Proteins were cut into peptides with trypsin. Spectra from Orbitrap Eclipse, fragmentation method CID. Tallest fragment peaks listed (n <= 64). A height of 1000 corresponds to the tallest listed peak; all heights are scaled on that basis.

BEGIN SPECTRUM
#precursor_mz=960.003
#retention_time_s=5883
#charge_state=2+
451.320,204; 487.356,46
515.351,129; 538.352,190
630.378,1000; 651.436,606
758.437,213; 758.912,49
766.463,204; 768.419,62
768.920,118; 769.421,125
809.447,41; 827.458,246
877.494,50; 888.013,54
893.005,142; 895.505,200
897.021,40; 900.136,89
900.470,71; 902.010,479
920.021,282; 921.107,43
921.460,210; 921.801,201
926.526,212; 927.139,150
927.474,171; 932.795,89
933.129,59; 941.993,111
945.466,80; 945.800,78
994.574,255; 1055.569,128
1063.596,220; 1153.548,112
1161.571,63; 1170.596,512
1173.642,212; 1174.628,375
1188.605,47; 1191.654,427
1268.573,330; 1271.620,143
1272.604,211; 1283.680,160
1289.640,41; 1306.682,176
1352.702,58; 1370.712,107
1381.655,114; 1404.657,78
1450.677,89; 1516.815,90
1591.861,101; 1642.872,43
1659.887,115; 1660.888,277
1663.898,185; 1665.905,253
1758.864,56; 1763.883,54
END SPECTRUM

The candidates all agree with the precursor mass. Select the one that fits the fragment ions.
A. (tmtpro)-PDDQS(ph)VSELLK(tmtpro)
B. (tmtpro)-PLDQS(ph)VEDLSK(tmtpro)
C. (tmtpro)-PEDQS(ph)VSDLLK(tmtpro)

Pick B, (tmtpro)-PLDQS(ph)VEDLSK(tmtpro). For the b and y ions, the match counts are 1 for A, 15 for B and 1 for C.

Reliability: confident, 99%
Annotated peaks: 451.320 (y1) | 487.356 (a2) | 515.351 (b2) | 538.352 (y2) | 630.378 (b3) | 651.436 (y3) | 758.437 (b4) | 766.463 (y4) | 827.458 (b5-H3PO4) | 877.494 (y5-H2O) | 895.505 (y5) | 926.526 (b6-H3PO4) | 994.574 (y6) | 1055.569 (b7-H3PO4) | 1063.596 (y7-H3PO4) | 1153.548 (b7) | 1161.571 (y7) | 1170.596 (b8-H3PO4) | 1191.654 (y8-H3PO4) | 1268.573 (b8) | 1271.620 (y8-H2O) | 1272.604 (y8-NH3) | 1283.680 (b9-H3PO4) | 1289.640 (y8) | 1306.682 (y9-H3PO4) | 1370.712 (b10-H3PO4) | 1381.655 (b9) | 1404.657 (y9) | 1450.677 (b10-H2O)